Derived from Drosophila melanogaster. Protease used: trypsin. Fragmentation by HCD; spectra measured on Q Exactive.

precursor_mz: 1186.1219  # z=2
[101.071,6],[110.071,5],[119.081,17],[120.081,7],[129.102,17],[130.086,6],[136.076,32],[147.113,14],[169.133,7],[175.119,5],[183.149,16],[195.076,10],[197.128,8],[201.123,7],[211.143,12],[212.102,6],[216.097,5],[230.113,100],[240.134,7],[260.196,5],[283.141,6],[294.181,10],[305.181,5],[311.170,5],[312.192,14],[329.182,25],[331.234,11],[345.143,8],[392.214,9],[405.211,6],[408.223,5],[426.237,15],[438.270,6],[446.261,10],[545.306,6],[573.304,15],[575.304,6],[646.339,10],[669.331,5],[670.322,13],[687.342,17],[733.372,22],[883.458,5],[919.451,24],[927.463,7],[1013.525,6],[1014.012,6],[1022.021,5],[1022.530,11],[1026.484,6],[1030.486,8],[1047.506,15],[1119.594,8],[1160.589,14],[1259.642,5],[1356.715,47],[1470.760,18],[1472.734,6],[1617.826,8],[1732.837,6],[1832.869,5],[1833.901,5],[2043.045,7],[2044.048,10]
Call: TQVPLTNFNPVLQWSAEDALK, 99%
Mods: none
Molecular formula: C108H167N27O33
Calculated mass: 2370.2220 Da
Bonds covered: 16 of 20
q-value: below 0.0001
Measured neutral mass: 2370.229 Da
Stretches of unproven order: T1-Q2, L5-N7, P10-V11
Ions assigned:
[101.071,6] [immonium Q],[110.071,5] [?],[119.081,17] [?],[120.081,7] [immonium F],[129.102,17] [y(1)-18],[130.086,6] [y(1)-17],[136.076,32] [?],[147.113,14] [y(1)],[169.133,7] [VP-28 internal],[175.119,5] [?],[183.149,16] [PL-28 internal],[195.076,10] [?],[197.128,8] [VP internal],[201.123,7] [?],[211.143,12] [PL internal],[212.102,6] [b(2)-18],[216.097,5] [TN internal],[230.113,100] [b(2)],[240.134,7] [?],[260.196,5] [y(2)],[283.141,6] [?],[294.181,10] [PLT-18 internal],[305.181,5] [?],[311.170,5] [b(3)-18],[312.192,14] [PLT internal],[329.182,25] [b(3)],[331.234,11] [y(3)],[345.143,8] [?],[392.214,9] [?],[405.211,6] [?],[408.223,5] [b(4)-18],[426.237,15] [b(4)],[438.270,6] [QVPL internal],[446.261,10] [y(4)],[545.306,6] [?],[573.304,15] [PLTNF internal],[575.304,6] [y(5)],[646.339,10] [y(6)],[669.331,5] [?],[670.322,13] [?],[687.342,17] [PLTNFN internal],[733.372,22] [y(7)],[883.458,5] [b(8)-18],[919.451,24] [y(8)],[927.463,7] [?],[1013.525,6] [y(18)-17(2+)],[1014.012,6] [?],[1022.021,5] [y(18)(2+)],[1022.530,11] [y(18)(2+) M+1],[1026.484,6] [?],[1030.486,8] [y(9)-17],[1047.506,15] [y(9)],[1119.594,8] [?],[1160.589,14] [y(10)],[1259.642,5] [?],[1356.715,47] [y(12)],[1470.760,18] [y(13)],[1472.734,6] [?],[1617.826,8] [y(14)],[1732.837,6] [?],[1832.869,5] [?],[1833.901,5] [?],[2043.045,7] [y(18)],[2044.048,10] [y(18) M+1]